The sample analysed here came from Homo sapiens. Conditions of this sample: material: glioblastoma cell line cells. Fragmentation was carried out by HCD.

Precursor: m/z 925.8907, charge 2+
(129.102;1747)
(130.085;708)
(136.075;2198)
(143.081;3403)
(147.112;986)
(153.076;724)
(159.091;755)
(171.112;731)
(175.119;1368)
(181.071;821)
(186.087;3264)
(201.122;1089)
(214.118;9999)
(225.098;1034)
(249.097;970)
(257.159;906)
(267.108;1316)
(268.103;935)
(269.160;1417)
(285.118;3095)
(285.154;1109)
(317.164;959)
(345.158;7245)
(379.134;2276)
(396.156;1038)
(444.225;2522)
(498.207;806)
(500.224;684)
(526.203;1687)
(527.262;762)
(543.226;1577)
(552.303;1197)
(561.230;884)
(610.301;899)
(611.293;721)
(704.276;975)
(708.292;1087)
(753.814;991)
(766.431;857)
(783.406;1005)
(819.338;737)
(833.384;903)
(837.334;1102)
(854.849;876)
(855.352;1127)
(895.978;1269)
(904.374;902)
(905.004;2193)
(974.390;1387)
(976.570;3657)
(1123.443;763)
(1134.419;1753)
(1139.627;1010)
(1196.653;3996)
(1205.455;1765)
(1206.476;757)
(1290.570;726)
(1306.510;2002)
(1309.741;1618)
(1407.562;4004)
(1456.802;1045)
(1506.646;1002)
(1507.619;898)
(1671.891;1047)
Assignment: [Carbamyl]-VAMVTTAC[Carbamidomethyl]HEFFEHE
Posterior probability: 99%
PTMs: carbamylation on the N-terminus and carbamidomethylation on C8
Formula: C80H115N21O26S2
Monoisotopic mass: 1849.7764 Da
Precursor mass error: -5.1 ppm
Bond coverage: 12 of 14
From protein: Protein S100-B (S100B, P04271)
Stretches of unproven order: F12-E13, H14-E15
Peak identities:
(129.102;1747) ?
(130.085;708) ?
(136.075;2198) ?
(143.081;3403) b1
(147.112;986) ?
(153.076;724) ?
(159.091;755) ?
(171.112;731) ?
(175.119;1368) ?
(181.071;821) ?
(186.087;3264) ?
(201.122;1089) int. VT
(214.118;9999) b2
(225.098;1034) ?
(249.097;970) ?
(257.159;906) ?
(267.108;1316) y2-H2O
(268.103;935) ?
(269.160;1417) ?
(285.118;3095) y2
(285.154;1109) ?
(317.164;959) a3
(345.158;7245) b3
(379.134;2276) ?
(396.156;1038) y3-H2O
(444.225;2522) b4
(498.207;806) ?
(500.224;684) ?
(526.203;1687) ?
(527.262;762) b5-H2O
(543.226;1577) y4-H2O
(552.303;1197) ?
(561.230;884) y4
(610.301;899) ?
(611.293;721) ?
(704.276;975) y11(2+)
(708.292;1087) y5
(753.814;991) y12(2+)
(766.431;857) ?
(783.406;1005) ?
(819.338;737) y13(2+)
(833.384;903) ?
(837.334;1102) y6
(854.849;876) y14(2+)
(855.352;1127) y14(2+) M+1
(895.978;1269) ?
(904.374;902) ?
(905.004;2193) ?
(974.390;1387) y7
(976.570;3657) ?
(1123.443;763) ?
(1134.419;1753) y8
(1139.627;1010) ?
(1196.653;3996) ?
(1205.455;1765) y9
(1206.476;757) ?
(1290.570;726) b11
(1306.510;2002) y10
(1309.741;1618) ?
(1407.562;4004) y11
(1456.802;1045) ?
(1506.646;1002) y12
(1507.619;898) ?
(1671.891;1047) ?